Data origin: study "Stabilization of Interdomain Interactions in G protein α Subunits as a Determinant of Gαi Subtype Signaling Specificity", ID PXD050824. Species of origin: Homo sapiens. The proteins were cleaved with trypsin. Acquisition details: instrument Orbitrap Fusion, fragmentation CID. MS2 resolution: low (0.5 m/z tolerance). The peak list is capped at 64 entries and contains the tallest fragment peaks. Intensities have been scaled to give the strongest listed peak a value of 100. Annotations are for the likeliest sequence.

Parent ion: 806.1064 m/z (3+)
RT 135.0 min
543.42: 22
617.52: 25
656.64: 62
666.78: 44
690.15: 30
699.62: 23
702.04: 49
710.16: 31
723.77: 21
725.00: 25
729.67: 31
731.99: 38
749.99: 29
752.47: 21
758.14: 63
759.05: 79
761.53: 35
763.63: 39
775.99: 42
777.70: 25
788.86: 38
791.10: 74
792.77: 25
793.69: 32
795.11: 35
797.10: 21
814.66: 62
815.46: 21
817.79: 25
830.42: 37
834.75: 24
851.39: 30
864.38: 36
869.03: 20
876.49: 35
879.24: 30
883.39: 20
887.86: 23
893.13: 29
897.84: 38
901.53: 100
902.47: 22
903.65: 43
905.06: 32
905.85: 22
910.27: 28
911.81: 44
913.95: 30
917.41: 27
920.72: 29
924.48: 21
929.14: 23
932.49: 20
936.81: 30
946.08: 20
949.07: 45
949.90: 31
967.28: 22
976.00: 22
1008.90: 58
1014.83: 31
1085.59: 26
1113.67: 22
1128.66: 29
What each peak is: y7 (814.66); y8 (901.53); y9 (1014.83); y10 (1085.59); b11 2+ (702.04); b17 2+ (1008.90); y6-H2O (699.62); y10 2+ or a3 (543.42); b10 2+ or y12 2+ (666.78); y7 13C (815.46); y8 13C (902.47)
Match: [+229.1629]-LDLNVTQASC[+57.0215]AISPSQTLIR (prob. 90%)
Calculated monoisotopic mass: 2415.2994 Da
Precursor mass error: -0.9 ppm
Matched intensity: 21%
Bond coverage: 5 of 19
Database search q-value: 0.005
Protein's organism: Homo sapiens